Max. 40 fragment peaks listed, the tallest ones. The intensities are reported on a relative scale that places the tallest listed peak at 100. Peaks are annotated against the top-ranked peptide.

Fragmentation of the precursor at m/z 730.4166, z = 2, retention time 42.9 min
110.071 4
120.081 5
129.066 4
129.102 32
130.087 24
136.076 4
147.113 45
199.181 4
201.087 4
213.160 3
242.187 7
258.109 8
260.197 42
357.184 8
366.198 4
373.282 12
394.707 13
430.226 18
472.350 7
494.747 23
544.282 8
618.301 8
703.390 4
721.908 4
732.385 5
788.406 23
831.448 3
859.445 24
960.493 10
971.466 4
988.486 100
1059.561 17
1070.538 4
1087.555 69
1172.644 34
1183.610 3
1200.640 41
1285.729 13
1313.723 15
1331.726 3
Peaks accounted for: [(147.113, "y1 +K"), (260.197, "y2 +L"), (373.282, "y3 +I"), (472.350, "y4 +V"), (357.184, "b3 +RAE"), (618.301, "b6 +GGF"), (366.198, "b7^2 +L"), (788.406, "b8 +G"), (394.707, "b8^2"), (859.445, "b9 +A"), (430.226, "b9^2"), (988.486, "b10 +E"), (494.747, "b10^2"), (1087.555, "b11 +V"), (544.282, "b11^2"), (1200.640, "b12 +I"), (1313.723, "b13 +L"), (129.102, "y1-H2O"), (130.087, "y1-NH3"), (242.187, "y2-H2O"), (1285.729, "y13-H2O"), (971.466, "b10-NH3"), (1070.538, "b11-NH3"), (1183.610, "b12-NH3"), (831.448, "a9"), (960.493, "a10"), (1059.561, "a11"), (1172.644, "a12"), (721.908, "parent-NH3^2"), (129.066, "int(GA)"), (201.087, "int(AE)"), (213.160, "int(VI)"), (258.109, "int(AEG)"), (120.081, "F immonium")]
Assignment: RAEGGFLGAEVILK (confidence 99%)
Monoisotopic mass: 1458.8195 Da; Mass error: -0.6 ppm; Share of listed intensity explained: 96%; Bond coverage: 9 of 13; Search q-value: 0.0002; Measured neutral mass: 1458.819 Da

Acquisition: Proteins were proteolysed with trypsin. How were the ions fragmented? By HCD.